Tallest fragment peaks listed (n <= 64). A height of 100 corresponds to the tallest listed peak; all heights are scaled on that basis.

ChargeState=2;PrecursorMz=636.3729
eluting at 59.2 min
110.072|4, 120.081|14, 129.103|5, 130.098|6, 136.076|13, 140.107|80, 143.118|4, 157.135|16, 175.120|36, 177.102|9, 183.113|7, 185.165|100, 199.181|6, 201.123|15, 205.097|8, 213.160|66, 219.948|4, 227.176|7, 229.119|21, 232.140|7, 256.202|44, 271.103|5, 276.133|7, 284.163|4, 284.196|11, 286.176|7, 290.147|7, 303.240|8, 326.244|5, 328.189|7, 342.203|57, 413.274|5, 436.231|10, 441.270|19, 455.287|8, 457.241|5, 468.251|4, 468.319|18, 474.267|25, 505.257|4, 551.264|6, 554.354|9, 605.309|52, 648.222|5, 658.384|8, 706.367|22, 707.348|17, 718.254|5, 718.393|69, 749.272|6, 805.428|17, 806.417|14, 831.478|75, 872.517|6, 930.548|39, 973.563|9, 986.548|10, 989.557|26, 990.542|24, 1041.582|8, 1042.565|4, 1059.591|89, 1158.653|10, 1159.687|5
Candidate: IVEVLLMK(prop)DR [90%]
Elemental formula: C57H102N14O16S
Precursor mass error: -0.5 ppm
Backbone bonds with an ion: 9 of 9
Precursor neutral mass: 1270.731 Da
Residues the ladder does not order: none
Fragment annotation: 175.120 (y(1)) | 185.165 (a(2)) | 199.181 (internal LL-CO) | 201.123 (internal VE-CO) | 213.160 (b(2)) | 227.176 (internal LL) | 229.119 (internal VE) | 290.147 (y(2)) | 326.244 (internal VLL) | 328.189 (internal VEV) | 342.203 (b(3)) | 413.274 (a(4)) | 441.270 (b(4)) | 455.287 (internal EVLL) | 457.241 (y(3)-NH3) | 474.267 (y(3)) | 554.354 (b(5)) | 605.309 (y(4)) | 718.393 (y(5)) | 831.478 (y(6)) | 930.548 (y(7)) | 1041.582 (y(8)-H2O) | 1042.565 (y(8)-NH3) | 1059.591 (y(8)) | 1158.653 (y(9))

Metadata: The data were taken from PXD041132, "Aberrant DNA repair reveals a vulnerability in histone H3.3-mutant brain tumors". The sample was obtained from Homo sapiens. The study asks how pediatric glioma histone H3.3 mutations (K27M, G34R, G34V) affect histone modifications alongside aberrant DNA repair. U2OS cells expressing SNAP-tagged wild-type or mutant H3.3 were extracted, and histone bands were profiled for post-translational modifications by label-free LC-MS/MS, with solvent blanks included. Experimental condition: strain: U2OS; material: cells (histone gel bands from total extract). Enzymatic digestion was performed using trypsin. Precursors were fragmented using HCD; instrument: Q Exactive HF.